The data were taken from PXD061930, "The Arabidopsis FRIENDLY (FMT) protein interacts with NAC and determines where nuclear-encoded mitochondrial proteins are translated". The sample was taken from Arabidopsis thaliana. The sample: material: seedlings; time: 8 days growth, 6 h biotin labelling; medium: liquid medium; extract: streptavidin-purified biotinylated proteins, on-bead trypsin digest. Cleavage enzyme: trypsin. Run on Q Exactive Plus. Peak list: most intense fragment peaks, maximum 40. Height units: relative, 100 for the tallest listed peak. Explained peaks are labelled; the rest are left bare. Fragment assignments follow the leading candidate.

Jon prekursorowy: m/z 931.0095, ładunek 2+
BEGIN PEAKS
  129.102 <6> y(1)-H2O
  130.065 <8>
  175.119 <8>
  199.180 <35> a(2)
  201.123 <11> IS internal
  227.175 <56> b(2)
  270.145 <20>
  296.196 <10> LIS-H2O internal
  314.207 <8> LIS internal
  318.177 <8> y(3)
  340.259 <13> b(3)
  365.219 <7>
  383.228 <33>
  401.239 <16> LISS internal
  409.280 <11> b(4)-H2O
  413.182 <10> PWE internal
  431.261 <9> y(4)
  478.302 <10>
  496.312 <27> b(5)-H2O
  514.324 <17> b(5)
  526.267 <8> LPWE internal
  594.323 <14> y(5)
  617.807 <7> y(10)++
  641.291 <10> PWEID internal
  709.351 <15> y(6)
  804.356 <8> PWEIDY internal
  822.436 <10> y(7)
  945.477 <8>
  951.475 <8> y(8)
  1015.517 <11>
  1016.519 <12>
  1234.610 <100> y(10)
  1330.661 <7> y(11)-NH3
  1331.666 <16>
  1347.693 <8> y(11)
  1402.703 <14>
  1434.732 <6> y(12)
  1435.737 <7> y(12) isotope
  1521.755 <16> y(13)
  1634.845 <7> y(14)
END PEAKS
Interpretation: ILISSLPWEIDYLGNK
How sure: 99%
Elemental formula: C88H137N19O25
Calculated monoisotopic mass: 1860.0033 Da
Share of listed intensity explained: 76%
Backbone bonds with an ion: 11 of 15
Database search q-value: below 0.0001
Order not fixed by the main ion series: P7-W8, G14-K16